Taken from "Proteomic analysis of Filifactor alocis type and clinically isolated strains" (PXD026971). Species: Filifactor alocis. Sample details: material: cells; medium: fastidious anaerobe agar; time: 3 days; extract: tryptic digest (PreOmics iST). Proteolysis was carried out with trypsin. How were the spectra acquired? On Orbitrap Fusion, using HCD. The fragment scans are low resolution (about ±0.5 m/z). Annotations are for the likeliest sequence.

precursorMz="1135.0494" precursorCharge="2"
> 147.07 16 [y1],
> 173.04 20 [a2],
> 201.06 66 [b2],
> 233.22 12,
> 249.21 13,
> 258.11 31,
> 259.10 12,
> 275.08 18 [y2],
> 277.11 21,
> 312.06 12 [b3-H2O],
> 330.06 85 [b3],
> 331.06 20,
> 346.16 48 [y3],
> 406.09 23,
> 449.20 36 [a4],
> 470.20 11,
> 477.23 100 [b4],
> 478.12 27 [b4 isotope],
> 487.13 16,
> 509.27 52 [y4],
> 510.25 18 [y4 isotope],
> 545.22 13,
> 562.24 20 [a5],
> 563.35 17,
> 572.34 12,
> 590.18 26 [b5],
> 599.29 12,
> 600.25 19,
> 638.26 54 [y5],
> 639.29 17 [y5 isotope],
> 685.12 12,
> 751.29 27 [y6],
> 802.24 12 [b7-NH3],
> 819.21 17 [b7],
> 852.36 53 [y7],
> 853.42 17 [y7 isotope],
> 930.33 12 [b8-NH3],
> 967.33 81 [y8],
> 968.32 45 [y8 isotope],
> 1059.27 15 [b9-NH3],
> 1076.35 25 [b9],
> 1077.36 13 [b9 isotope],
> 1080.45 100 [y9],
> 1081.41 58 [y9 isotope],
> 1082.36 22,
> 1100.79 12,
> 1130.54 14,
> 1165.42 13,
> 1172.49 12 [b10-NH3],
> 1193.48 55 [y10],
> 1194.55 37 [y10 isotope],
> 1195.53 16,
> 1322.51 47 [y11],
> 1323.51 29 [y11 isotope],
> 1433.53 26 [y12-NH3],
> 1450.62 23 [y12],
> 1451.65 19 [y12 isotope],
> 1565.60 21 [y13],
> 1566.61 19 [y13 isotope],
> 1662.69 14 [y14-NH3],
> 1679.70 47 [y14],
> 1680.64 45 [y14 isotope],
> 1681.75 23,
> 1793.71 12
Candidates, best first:
* AEEFINDQEILDTIEYAQK | 99%
Calculated monoisotopic mass: 2268.0798 Da
Explained intensity: 81%
Backbone bonds with an ion: 17 of 18
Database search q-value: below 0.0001
Protein match: Iron-only hydrogenase maturation rSAM protein HydG (hydG, D6GSQ0)
Protein's organism: Filifactor alocis
Measured neutral mass: 2268.084 Da
Stretches of unproven order: A1-E2